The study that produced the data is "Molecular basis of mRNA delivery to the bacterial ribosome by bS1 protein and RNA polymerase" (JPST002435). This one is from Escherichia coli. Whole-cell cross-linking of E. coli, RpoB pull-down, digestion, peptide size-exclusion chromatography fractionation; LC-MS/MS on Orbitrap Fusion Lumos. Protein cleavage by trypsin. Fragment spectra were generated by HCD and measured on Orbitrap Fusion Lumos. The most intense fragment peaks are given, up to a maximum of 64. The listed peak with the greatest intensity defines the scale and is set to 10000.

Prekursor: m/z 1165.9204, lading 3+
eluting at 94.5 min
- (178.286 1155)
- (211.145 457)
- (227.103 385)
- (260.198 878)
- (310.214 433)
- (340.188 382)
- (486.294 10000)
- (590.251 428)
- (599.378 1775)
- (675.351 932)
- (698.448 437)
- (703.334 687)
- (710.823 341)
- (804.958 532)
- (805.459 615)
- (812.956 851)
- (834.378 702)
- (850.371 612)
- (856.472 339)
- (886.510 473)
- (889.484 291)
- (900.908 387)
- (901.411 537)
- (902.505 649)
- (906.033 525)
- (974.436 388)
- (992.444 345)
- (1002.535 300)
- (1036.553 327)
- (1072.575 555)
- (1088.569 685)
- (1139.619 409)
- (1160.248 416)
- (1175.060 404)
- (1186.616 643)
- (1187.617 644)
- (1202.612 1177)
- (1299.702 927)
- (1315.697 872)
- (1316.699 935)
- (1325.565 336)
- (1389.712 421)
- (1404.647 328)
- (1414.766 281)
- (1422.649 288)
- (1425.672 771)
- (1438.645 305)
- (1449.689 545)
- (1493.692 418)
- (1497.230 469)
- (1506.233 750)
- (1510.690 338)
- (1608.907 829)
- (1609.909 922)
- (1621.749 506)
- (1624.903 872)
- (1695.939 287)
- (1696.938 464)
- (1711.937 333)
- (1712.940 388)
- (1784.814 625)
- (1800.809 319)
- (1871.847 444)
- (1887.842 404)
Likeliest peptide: ITDEMLMSASETLAQYSPLVLNGEGM[Oxidation]VLPELK
Match probability: 99%
Modified residues: oxidation on M26
Chemical formula: C152H251N35O52S3
Calculated monoisotopic mass: 3494.7234 Da
Matched intensity: 61%
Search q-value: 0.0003
Fragment ions: 211.145 is int(PL) | 227.103 is int(PE) | 260.198 is y(2) | 310.214 is int(PLV) | 340.188 is int(LPE) | 486.294 is y(4) | 590.251 is b(5) | 599.378 is y(5) | 698.448 is y(6) | 703.334 is b(6) | 812.956 is y(15)^2 | 834.378 is b(7) | 856.472 is y(16)^2 | 902.505 is y(8) | 974.436 is b(9)-18 | 992.444 is b(9) | 1088.569 is y(10) | 1160.248 is p-17^3 | 1202.612 is y(11) | 1315.697 is y(12) | 1316.699 is y(12)+i | 1404.647 is b(13)-18 | 1414.766 is y(13) | 1422.649 is b(13) | 1493.692 is b(14) | 1621.749 is b(15) | 1624.903 is y(15) | 1711.937 is y(16) | 1712.940 is y(16)+i | 1784.814 is b(16) | 1871.847 is b(17)